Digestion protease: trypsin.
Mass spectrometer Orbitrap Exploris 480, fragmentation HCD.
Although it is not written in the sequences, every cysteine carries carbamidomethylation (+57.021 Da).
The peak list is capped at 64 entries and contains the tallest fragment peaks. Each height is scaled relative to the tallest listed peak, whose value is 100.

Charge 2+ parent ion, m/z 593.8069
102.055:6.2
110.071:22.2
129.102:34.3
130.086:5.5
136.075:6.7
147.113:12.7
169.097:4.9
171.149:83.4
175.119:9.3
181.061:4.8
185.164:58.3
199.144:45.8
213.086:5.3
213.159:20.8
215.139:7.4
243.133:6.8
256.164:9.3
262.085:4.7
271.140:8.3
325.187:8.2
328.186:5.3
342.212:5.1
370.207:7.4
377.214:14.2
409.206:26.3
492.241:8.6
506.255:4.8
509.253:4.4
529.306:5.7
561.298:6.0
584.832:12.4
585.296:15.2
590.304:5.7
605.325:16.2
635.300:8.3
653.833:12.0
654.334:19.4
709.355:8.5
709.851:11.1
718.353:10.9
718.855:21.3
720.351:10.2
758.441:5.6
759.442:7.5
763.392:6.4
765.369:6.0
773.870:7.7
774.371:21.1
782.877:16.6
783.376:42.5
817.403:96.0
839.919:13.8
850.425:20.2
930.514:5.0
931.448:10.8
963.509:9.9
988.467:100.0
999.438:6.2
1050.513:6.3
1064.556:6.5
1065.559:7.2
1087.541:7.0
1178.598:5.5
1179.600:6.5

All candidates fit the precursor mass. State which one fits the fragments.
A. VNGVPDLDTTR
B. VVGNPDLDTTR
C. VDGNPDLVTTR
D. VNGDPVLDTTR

Which one? B, VVGNPDLDTTR. b and y ions that find a matching peak: 10 for A, 13 for B, 3 for C and 6 for D.

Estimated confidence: almost certain, 99%
Ions assigned: 988.47 = y9+ | 817.40 = y7+ | 171.15 = a2+ | 199.14 = b2+ | 409.21 = y7++ | 605.33 = y5+ | 585.30 = parent-NH3++ | 377.21 = y3+ | 931.45 = y8+ | 720.35 = y6+ | 175.12 = y1+ | 256.16 = b3+ | 492.24 = y4+ | 271.14 = int(VGN) | 370.21 = b4+ | 1087.54 = y10+ | 213.09 = int(PD) | 342.21 = a4+
Probable co-eluting peptide: VLEEGANTLSKEETTR [z=3] - 213.16 = b2+ | 506.26 = y4+ | 635.30 = y5+ | 763.39 = y6+ | 850.43 = y7+ | 963.51 = y8+ | 1064.56 = y9+ | 1178.60 = y10+